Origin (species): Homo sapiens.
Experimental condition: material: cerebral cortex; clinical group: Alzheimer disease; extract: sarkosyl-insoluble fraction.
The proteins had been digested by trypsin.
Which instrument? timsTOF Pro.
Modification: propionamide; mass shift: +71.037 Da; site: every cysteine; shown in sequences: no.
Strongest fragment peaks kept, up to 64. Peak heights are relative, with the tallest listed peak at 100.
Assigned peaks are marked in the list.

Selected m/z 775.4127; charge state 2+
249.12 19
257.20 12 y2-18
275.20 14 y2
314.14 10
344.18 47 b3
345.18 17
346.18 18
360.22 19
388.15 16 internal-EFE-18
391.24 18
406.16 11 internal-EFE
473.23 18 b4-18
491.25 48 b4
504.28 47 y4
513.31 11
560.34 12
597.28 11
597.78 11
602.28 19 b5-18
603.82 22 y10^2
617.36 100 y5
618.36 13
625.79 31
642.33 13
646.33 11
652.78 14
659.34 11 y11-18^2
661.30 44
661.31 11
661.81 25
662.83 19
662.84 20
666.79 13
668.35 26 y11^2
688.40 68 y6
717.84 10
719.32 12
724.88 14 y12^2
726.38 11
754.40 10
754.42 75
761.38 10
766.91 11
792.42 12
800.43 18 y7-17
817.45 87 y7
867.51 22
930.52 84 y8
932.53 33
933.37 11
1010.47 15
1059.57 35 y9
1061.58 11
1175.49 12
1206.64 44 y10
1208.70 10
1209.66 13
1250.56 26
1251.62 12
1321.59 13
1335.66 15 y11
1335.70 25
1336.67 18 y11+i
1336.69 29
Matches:
1. TLEFELEALNDKK (very strong)
Elemental formula: C69H112N16O24
Precursor mass error: +4.7 ppm
Explained intensity: 51%
Backbone bonds with an ion: 10 of 12
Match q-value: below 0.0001
Protein match: Intersectin-1 (ITSN1, Q15811)
Location: 477-489
Residues whose order the peaks leave open: N10-D11